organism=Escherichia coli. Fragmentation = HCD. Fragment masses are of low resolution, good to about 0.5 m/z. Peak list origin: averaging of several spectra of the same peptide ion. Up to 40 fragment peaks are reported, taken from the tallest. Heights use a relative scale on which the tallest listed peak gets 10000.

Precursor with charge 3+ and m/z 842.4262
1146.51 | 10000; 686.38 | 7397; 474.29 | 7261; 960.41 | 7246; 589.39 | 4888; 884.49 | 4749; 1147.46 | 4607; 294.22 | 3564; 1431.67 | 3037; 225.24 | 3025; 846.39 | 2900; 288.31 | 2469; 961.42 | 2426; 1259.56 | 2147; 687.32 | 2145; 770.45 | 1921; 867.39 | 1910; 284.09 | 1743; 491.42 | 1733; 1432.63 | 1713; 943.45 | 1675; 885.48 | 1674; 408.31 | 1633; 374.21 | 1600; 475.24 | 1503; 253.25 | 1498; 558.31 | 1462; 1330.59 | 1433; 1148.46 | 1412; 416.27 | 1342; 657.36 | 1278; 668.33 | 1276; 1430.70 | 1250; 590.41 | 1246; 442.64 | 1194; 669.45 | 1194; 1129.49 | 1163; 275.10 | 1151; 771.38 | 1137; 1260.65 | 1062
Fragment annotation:
- y2, 288.31
- y4, 474.29
- y5, 589.39
- y6, 686.38
- y7, 846.39
- y8, 960.41
- y9, 1146.51
- y10, 1259.56
- y11, 1330.59
- y12, 1431.67
- b3, 284.09
- b5, 558.31
- b6, 657.36
- b7, 770.45
- b8, 884.49
- b9^2, 491.42
- y6-H2O, 668.33
- y8-NH3, 943.45
- y9-NH3, 1129.49
- b8-NH3, 867.39
- y4 13C, 475.24
- y5 13C, 590.41
- y6 13C, 687.32
- b7 13C, 771.38
- b8 13C, 885.48
- y8 13C, 961.42
- y9 13C, 1147.46
- y10 13C, 1260.65
- y12 13C, 1432.63
Proposed sequence: LAVNC[Carbamidomethyl]VINPLTAIWNC[Carbamidomethyl]PN[Deamidated]GELR [99%]
Elemental formula: C110H177N31O33S2
Monoisotopic mass: 2524.2567 Da
Share of listed intensity explained: 82%
Backbone bonds with an ion: 16 of 21
From protein: 2-dehydropantoate 2-reductase (panE, P0A9J4)
Position in protein: 177-198
Organism: Escherichia coli
Order taken from the database: L1-V3, N4-C5, G19-E20, L21-R22